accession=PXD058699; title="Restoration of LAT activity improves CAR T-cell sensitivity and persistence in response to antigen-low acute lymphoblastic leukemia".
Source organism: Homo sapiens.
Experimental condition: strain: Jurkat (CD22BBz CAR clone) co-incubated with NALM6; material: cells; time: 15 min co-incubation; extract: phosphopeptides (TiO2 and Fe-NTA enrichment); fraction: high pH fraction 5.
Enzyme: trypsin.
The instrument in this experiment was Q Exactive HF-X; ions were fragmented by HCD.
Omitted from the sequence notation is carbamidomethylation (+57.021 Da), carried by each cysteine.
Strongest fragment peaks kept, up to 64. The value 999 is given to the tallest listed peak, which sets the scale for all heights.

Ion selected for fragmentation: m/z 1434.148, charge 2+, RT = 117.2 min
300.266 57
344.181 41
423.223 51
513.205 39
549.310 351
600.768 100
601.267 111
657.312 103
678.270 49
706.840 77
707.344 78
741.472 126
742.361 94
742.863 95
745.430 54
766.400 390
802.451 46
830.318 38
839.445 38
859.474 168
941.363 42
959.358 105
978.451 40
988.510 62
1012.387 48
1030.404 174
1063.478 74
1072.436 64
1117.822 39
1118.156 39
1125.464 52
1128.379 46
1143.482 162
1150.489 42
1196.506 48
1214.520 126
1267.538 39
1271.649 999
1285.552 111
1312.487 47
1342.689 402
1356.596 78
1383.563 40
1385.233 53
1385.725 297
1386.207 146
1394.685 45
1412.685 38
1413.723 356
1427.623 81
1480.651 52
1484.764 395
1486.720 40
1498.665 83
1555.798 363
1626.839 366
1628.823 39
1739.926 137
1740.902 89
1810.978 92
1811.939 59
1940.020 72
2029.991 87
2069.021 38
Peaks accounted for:
549.310	y_5
745.430	y_7
802.451	y_8
830.318	b_9-H3PO4
859.474	y_9
959.358	b_10-H3PO4
988.510	y_10
1030.404	b_11-H3PO4
1128.379	b_11
1143.482	b_12-H3PO4
1214.520	b_13-H3PO4
1271.649	y_12
1285.552	b_14-H3PO4
1312.487	b_13
1342.689	y_13
1356.596	b_15-H3PO4
1413.723	y_14
1427.623	b_16-H3PO4
1484.764	y_15
1498.665	b_17-H3PO4
1555.798	y_16
1626.839	y_17
1739.926	y_18
1810.978	y_19
1940.020	y_20
2069.021	y_21
Interpretation: AASGEDS[+79.9663]TEEALAAAAAPWEGGPVPGVDR[+6.0201]
Probability correct: 55%
Also possible: AAS[+79.9663]GEDSTEEALAAAAAPWEGGPVPGVDR[+6.0201] (confidence 25%); AASGEDST[+79.9663]EEALAAAAAPWEGGPVPGVDR[+6.0201] (confidence 15%)
Same sequence; the site is what is uncertain.
Species: Homo sapiens
Measured neutral mass: 2866.281 Da